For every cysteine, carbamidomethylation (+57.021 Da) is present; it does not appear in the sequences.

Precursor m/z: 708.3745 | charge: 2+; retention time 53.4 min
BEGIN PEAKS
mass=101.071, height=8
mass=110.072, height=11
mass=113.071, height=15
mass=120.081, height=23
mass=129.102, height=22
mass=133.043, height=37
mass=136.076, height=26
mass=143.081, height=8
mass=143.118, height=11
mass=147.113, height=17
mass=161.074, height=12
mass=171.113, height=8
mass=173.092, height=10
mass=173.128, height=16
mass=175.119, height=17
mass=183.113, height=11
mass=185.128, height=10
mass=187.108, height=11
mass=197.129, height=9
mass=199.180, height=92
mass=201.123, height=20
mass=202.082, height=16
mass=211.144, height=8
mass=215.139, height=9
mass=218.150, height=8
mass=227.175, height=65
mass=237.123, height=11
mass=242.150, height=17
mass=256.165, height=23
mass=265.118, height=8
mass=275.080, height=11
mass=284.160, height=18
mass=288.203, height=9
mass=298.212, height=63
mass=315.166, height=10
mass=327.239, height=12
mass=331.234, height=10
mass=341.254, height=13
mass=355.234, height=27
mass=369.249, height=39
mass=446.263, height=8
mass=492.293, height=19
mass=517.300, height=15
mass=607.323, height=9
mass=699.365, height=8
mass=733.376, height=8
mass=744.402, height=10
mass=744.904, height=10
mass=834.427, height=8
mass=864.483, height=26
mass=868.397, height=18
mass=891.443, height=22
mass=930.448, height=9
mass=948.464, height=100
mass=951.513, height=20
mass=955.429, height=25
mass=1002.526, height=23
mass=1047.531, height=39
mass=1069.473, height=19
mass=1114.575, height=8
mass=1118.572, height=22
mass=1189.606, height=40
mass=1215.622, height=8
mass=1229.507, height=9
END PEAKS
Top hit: VTTYSPAYTTLAK
Certainty: firm, 99%
Lower-ranked matches: none in contention
Mods: none
Calculated monoisotopic mass: 1414.7344 Da
Mass error: +0.0 ppm
Intensity explained: 17%
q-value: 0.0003
Protein match: Coatomer beta subunit (GL50803_0088082, A8B1Y6)
Residues: 429-441
Species: Giardia intestinalis
Fragment assignments: 864.483 = y8, 136.076 = immonium Y, 129.102 = y1-H2O, 201.123 = b2, 951.513 = y9, 284.160 = b3-H2O, 147.113 = y1, 173.128 = a2, 183.113 = b2-H2O, 331.234 = y3, 1215.622 = y11, 218.150 = y2, 699.365 = precursor-H2O++, 1114.575 = y10

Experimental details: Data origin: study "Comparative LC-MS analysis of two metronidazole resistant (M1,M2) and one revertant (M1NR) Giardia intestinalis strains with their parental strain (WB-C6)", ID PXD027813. The sample is from Giardia lamblia ATCC 50803. Recorded for this sample: material: trophozoite cells; medium: TYI-S-33; strain: WB-C6; genotype: parental, metronidazole sensitive. Protease: trypsin. Recorded with HCD fragmentation (instrument: Q Exactive Plus).